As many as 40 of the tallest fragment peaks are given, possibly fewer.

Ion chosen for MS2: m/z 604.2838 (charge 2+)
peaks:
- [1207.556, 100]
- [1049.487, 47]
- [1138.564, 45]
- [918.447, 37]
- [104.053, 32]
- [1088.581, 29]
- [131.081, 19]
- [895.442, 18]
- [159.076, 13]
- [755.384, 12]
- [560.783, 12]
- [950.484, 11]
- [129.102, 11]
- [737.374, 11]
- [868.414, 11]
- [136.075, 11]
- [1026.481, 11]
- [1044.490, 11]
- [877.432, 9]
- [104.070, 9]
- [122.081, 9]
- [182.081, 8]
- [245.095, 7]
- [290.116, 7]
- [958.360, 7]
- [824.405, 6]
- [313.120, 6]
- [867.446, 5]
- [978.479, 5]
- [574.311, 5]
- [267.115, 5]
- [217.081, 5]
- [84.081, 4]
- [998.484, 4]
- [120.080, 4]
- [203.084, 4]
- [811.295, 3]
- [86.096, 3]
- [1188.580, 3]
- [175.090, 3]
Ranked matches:
1. SAMYSRKAMY - 99%
Modified residues: none
Elemental formula: C52H82N14O15S2
Explained intensity: 65%
Backbone bonds with an ion: 6 of 9
Source protein: Large ribosomal subunit protein eL6 (RPL6, Q02878)
Residues: 60-69
Order taken from the database: S1-A2, S5-K7
Fragment annotation: 84.081 [K-NH3 immonium]; 104.053 [M immonium]; 131.081 [a2]; 136.075 [Y immonium]; 159.076 [b2]; 175.090 [internal AM-CO]; 182.081 [y1]; 203.084 [internal AM]; 290.116 [b3]; 313.120 [y2]; 737.374 [y6-H2O]; 755.384 [y6]; 824.405 [b7]; 867.446 [a8]; 877.432 [b8-H2O]; 895.442 [b8]; 918.447 [y7]; 998.484 [a9]; 1026.481 [b9]; 1049.487 [y8]; 1207.556 [prec]

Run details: The study's record names Homo sapiens and Human immunodeficiency virus 1. Experimental condition: strain: CD4.221-C*12:02; material: B lymphoblastoid cells; treatment: HIV-1 NL4-3 infection; genotype: virus wild type; time: 3 days post infection; extract: HLA class I peptides (W6/32 immunoprecipitation); fraction: even fraction pool. Sample preparation did not include digestion with a protease. Which instrument? Q Exactive HF.